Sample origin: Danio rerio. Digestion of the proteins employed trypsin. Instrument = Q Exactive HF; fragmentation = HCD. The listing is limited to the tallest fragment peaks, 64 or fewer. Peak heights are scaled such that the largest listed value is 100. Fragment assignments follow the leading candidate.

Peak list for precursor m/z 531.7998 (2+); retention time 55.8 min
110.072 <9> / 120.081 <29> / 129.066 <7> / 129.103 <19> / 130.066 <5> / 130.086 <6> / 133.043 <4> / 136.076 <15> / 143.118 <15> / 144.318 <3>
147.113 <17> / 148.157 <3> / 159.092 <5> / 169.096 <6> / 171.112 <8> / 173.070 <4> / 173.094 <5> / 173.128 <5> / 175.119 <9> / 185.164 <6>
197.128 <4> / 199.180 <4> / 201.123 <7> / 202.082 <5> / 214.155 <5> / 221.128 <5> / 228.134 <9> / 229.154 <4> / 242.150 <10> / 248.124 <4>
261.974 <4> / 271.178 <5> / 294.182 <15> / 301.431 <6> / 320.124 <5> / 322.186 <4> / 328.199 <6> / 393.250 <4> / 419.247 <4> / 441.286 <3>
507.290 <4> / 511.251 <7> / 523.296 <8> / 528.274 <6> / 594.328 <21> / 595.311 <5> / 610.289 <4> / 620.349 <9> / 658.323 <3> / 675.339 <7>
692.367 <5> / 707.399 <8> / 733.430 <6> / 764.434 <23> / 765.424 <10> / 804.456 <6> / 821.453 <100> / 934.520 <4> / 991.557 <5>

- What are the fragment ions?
  147.113,y1
294.182,y2
393.250,y3
507.290,y4
594.328,y5
764.434,y7
821.453,y8
991.557,y10
129.066,b2
242.150,b3
129.103,y1-H2O
130.086,y1-NH3
214.155,a3
143.118,internal-GI-CO
171.112,internal-GI
173.128,internal-IS-CO
201.123,internal-IS
202.082,internal-SN
228.134,internal-GIG
120.081,Imm-F

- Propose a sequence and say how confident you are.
  - AGIGGISNVFK (confidence 99%)

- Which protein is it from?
  Saccharopine dehydrogenase-like oxidoreductase (sccpdha.2, A9JT27), residues 281 to 291; number of other genes with the same peptide: 1.